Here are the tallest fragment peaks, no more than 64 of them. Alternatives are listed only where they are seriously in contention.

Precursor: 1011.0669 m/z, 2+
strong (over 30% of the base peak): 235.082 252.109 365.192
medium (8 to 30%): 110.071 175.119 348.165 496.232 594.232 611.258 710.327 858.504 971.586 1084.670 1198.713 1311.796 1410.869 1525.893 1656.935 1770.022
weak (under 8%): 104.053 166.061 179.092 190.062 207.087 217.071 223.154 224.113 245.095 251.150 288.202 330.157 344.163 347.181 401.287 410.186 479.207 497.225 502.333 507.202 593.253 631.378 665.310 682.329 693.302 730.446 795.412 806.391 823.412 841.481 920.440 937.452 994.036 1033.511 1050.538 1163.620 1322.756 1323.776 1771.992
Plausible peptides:
1) NHLMDVLNIIQVETLLR [firm, 99%]
Modifications: none; Theoretical neutral mass: 2020.1139 Da; Explained intensity: 93%; Bond coverage: 15 of 16; Source protein: phosphoenolpyruvate carboxylase (PCOR1329_LOCUS59042, A0ABN9VP32); Location: 929-945; Precursor neutral mass: 2020.119 Da
Fragment ions:
175.119	y1
288.202	y2
401.287	y3
502.333	y4
631.378	y5
730.446	y6
858.504	y7
971.586	y8
1084.670	y9
1198.713	y10
1311.796	y11
1410.869	y12
1525.893	y13
1656.935	y14
1770.022	y15
252.109	b2
365.192	b3
496.232	b4
611.258	b5
710.327	b6
823.412	b7
937.452	b8
1050.538	b9
1163.620	b10
841.481	y7-NH3
235.082	b2-NH3
347.181	b3-H2O
348.165	b3-NH3
479.207	b4-NH3
593.253	b5-H2O
594.232	b5-NH3
693.302	b6-NH3
806.391	b7-NH3
1033.511	b9-NH3
224.113	a2
682.329	a6
795.412	a7
223.154	internal HL-CO
251.150	internal HL
104.053	M immonium
110.071	H immonium

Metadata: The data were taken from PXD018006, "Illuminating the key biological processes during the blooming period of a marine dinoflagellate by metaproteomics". Species of origin: Prorocentrum donghaiense. Experimental condition: material: cells (field phytoplankton); setting: coastal sea, dinoflagellate bloom area; extract: tryptic peptides, high-pH reversed-phase fraction. The peptides come from proteins digested with trypsin. Instrument: Q Exactive HF (fragmentation by HCD).